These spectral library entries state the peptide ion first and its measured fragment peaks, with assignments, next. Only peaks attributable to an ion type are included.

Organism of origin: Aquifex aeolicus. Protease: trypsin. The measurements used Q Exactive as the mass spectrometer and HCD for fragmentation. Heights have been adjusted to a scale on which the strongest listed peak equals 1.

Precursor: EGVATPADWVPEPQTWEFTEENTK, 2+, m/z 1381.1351
| 173.0919 | 0.018 | [int AT]
| 187.0713 | 0.022 | [b2]
| 268.1288 | 0.020 | [b3-H2O]
| 284.1236 | 0.137 | [int PAD]
| 286.1370 | 0.032 | [b3]
| 339.1662 | 0.018 | [b4-H2O]
| 357.1761 | 0.025 | [b4]
| 362.2026 | 0.023 | [y3]
| 385.1702 | 0.024 | [int TPAD]
| 430.2289 | 0.033 | [a5]
| 440.2133 | 0.119 | [b5-H2O]
| 458.2239 | 0.059 | [b5]
| 470.2026 | 0.149 | [int PADW]
| 491.2452 | 0.027 | [y4]
| 569.2711 | 0.197 | [int PADWV]
| 608.3019 | 0.020 | [b7-H2O]
| 620.2870 | 0.030 | [y5]
| 626.3099 | 0.022 | [b7]
| 642.2897 | 0.034 | [int PQTWE]
| 721.3347 | 0.058 | [y6]
| 723.3344 | 0.062 | [b8-H2O]
| 868.3980 | 0.106 | [y7]
| 909.4092 | 0.079 | [b9-H2O]
| 927.4207 | 0.085 | [b9]
| 997.4440 | 0.070 | [y8]
| 1008.4780 | 0.097 | [b10-H2O]
| 1026.4877 | 0.118 | [b10]
| 1152.5239 | 0.022 | [y19++]
| 1183.5251 | 0.046 | [y9]
| 1284.5721 | 0.044 | [y10]
| 1491.6661 | 0.020 | [y12-H2O]
| 1492.6637 | 0.023 | [y12-NH3]
| 1509.6838 | 0.266 | [y12]
| 1638.7328 | 0.025 | [y13]
| 1717.7697 | 0.056 | [y14-H2O]
| 1718.7635 | 0.080 | [y14-NH3]
| 1735.7811 | 1.000 | [y14]
| 1834.8486 | 0.124 | [y15]
| 2020.9381 | 0.050 | [y16]
| 2135.9690 | 0.025 | [y17]
| 2304.0435 | 0.099 | [y19]
Posterior probability: 99%

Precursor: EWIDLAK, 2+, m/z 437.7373
| 159.0909 | 0.136 | [imm. W]
| 200.1384 | 0.051 | [y2-H2O]
| 201.1231 | 0.281 | [y2-NH3]
| 218.1497 | 0.502 | [y2]
| 229.1178 | 0.245 | [int ID]
| 280.1740 | 0.064 | [y5++]
| 288.1338 | 0.159 | [a2]
| 298.1187 | 0.223 | [b2-H2O]
| 300.1545 | 0.080 | [int DLA]
| 316.1294 | 0.070 | [b2]
| 331.2329 | 0.356 | [y3]
| 342.2019 | 0.117 | [int IDL]
| 411.2030 | 0.064 | [b3-H2O]
| 413.2354 | 0.047 | [int IDLA]
| 446.2605 | 1.000 | [y4]
| 526.2343 | 0.061 | [b4-H2O]
| 559.3438 | 0.927 | [y5]
Posterior probability: 90%

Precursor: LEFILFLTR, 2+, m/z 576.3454
| 175.1191 | 0.164 | [y1]
| 199.1799 | 0.035 | [int IL-CO]
| 215.1391 | 0.578 | [a2]
| 225.1236 | 0.101 | [b2-H2O]
| 227.1754 | 0.029 | [int IL]
| 233.1646 | 0.273 | [int FI-CO]
| 243.1337 | 0.731 | [b2]
| 249.1227 | 0.030 | [int EF-CO]
| 259.1407 | 0.036 | [y2-NH3]
| 261.1599 | 0.151 | [int FI]
| 276.1671 | 0.065 | [y2]
| 277.1178 | 0.039 | [int EF]
| 372.1902 | 0.046 | [b3-H2O]
| 374.2421 | 0.048 | [int FIL]
| 389.2509 | 0.120 | [y3]
| 390.2025 | 0.296 | [b3]
| 475.2903 | 0.054 | [a4]
| 503.2845 | 0.040 | [b4]
| 519.2946 | 0.025 | [y4-NH3]
| 536.3188 | 0.465 | [y4]
| 616.3673 | 0.063 | [b5]
| 649.4030 | 0.877 | [y5]
| 762.4870 | 0.471 | [y6]
| 909.5552 | 1.000 | [y7]
| 1020.5855 | 0.041 | [y8-H2O]
| 1038.6016 | 0.165 | [y8]
Posterior probability: 99%

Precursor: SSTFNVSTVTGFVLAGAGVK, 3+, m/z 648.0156
| 159.0770 | 0.077 | [int TG]
| 173.1283 | 0.093 | [int TV-CO]
| 175.0710 | 0.066 | [b2]
| 177.1022 | 0.064 | [int GF-CO]
| 185.1652 | 0.189 | [int VL-CO]
| 189.0874 | 0.073 | [int ST]
| 201.1236 | 0.213 | [int TV]
| 205.0971 | 0.073 | [int GF]
| 213.1597 | 0.074 | [int VL]
| 258.1065 | 0.105 | [b3-H2O]
| 303.2031 | 0.167 | [y3]
| 306.1443 | 0.093 | [int TGF]
| 374.2393 | 0.092 | [y4]
| 431.2608 | 0.437 | [y5]
| 502.2983 | 0.719 | [y6]
| 615.3825 | 1.000 | [y7]
| 618.2875 | 0.091 | [b6-H2O]
| 636.2971 | 0.149 | [b6]
| 714.4450 | 0.522 | [y8]
| 806.3657 | 0.104 | [b8-H2O]
| 824.3728 | 0.072 | [b8]
| 861.5229 | 0.232 | [y9]
| 918.5401 | 0.505 | [y10]
Posterior probability: 99%